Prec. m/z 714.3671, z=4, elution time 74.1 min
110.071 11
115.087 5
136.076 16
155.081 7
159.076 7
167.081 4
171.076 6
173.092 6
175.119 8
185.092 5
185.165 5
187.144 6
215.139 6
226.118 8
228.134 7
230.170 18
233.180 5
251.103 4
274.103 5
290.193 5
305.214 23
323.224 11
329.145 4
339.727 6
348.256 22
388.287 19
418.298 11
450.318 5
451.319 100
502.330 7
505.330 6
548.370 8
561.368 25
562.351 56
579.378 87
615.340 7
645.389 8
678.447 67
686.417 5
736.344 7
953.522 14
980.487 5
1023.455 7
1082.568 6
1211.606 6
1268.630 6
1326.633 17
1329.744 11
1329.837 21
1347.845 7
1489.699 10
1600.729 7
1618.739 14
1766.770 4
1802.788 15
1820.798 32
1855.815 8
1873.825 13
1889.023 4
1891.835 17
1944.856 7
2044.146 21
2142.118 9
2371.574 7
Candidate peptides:
- TGSTSSK(+304.21)EEDYESDAATIVQK(+304.21) - 99%
Modified residues: a TMTpro tag on K7 and a TMTpro tag on K21
Theoretical neutral mass: 2853.4377 Da
Precursor mass error: +0.6 ppm
Intensity explained: 67%
Backbone bonds with an ion: 12 of 20
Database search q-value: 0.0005
Neutral mass: 2853.439 Da
Order not fixed by the main ion series: T1-G2, S3-K7, S13-D14, A16-I18
Marked peaks:
ion	m/z
imm. Y	136.076
int AT-H2O	155.081
b2	159.076
int AT	173.092
int TI-CO	187.144
int TI	215.139
int VQ	228.134
int SDA	274.103
y2^2+	290.193
tag ion	305.214
b4-H2O	329.145
y3^2+	339.727
y1	451.319
y2-H2O	561.368
y2-NH3	562.351
y2	579.378
y3	678.447
b11-H2O^2+	736.344
b7	953.522
b17-H2O^2+	1023.455
b8	1082.568
b9	1211.606
b10	1326.633
b11	1489.699
b12-H2O	1600.729
b12	1618.739
b14-H2O	1802.788
b14	1820.798
b15-H2O	1873.825
b15	1891.835
b16-H2O	1944.856

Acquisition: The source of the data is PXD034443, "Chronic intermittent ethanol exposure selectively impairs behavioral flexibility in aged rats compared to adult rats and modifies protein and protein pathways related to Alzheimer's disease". Source organism: Rattus norvegicus. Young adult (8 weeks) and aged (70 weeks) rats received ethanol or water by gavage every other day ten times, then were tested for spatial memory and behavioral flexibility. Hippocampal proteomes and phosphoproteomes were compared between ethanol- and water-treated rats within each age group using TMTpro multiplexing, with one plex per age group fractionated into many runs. Conditions of this sample: material: hippocampus; time: aged (70 weeks old at start); extract: phosphopeptide enrichment; tmt mix: ethanol gavage and water gavage rats; fraction: 4. Proteolytic enzyme: trypsin. The instrument in this experiment was Q Exactive HF.